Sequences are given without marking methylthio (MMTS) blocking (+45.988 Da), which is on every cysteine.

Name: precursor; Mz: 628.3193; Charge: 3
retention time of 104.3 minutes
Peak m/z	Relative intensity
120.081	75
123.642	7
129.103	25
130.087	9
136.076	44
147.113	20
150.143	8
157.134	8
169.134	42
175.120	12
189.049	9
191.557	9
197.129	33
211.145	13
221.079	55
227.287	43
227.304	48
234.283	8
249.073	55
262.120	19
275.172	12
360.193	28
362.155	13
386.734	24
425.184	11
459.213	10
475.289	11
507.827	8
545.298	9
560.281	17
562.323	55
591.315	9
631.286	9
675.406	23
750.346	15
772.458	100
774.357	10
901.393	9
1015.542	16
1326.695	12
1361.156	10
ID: VCLPVYFNEPLSSLQK
Confidence: 50%
Next best: VCLPVYFNEPISSLQK (50%)
Leucine and isoleucine cannot be told apart here.
Matched peaks (first sequence):
mz,ion
772.46,y7
120.08,imm F
221.08,a2
249.07,b2
562.32,y5
136.08,imm Y
169.13,int PV-CO
197.13,int PV
360.19,int PVY
129.10,y1-H2O
386.73,y7++
675.41,y6
147.11,y1
262.12,int FN
1015.54,y9
750.35,int PVYFNE
362.16,b3
211.15,int LP
275.17,y2
425.18,int YFN
475.29,y4
459.21,b4
545.30,y5-NH3
130.09,y1-NH3

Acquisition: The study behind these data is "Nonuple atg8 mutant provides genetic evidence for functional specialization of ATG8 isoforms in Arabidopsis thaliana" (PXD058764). This one is from Arabidopsis thaliana. Sample conditions: strain: Col-0; material: seedlings, 7-day-old; extract: streptavidin pull-down of biotinylated proteins, on-bead trypsin digest. The peptides come from proteins digested with trypsin. The instrument was Orbitrap Exploris 480, and the fragmentation method was HCD.